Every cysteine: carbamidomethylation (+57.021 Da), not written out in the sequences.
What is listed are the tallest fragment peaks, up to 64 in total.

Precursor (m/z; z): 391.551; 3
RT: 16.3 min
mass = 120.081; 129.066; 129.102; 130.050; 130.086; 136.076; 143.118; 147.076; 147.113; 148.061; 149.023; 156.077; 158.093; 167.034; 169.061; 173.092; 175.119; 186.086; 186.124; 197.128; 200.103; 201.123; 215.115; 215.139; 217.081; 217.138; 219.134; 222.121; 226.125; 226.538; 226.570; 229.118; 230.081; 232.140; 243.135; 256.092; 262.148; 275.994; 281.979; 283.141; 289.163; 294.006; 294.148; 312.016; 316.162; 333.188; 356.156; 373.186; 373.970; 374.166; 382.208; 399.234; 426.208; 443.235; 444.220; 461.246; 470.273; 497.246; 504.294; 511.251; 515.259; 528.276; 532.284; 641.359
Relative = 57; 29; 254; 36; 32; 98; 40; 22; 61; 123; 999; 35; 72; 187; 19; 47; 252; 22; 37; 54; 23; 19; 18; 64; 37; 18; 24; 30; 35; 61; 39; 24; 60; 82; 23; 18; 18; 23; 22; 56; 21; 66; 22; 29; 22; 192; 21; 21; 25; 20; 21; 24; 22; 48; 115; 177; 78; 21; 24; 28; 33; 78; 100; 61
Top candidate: NGKVELAQTGR 99%
PTMs: none; Protein: TldD/PmbA family protein (CBS1_07075, A0ABX5QSL0); Position in protein: 41-51; Organism: Fervidobacterium changbaicum; Neutral mass: 1171.631 Da; Residues the ladder does not order: N1-V4
Peak labels:
158.093	y1-NH3
175.119	y1
215.115	y2-NH3
222.121	y4-H2O++
232.140	y2
283.141	b3-NH3
316.162	y3-NH3
333.188	y3
382.208	b4-NH3
399.234	b4
443.235	y4-H2O
444.220	y4-NH3
461.246	y4
511.251	b5-NH3
515.259	y5-NH3
528.276	b5
532.284	y5
641.359	b6

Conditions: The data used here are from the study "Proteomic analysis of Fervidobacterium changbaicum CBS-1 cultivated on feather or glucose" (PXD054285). The sample was sourced from Fervidobacterium changbaicum. The sample: strain: CBS-1; genome: CP026721. The protease here was trypsin. Data were collected on Orbitrap Exploris 480.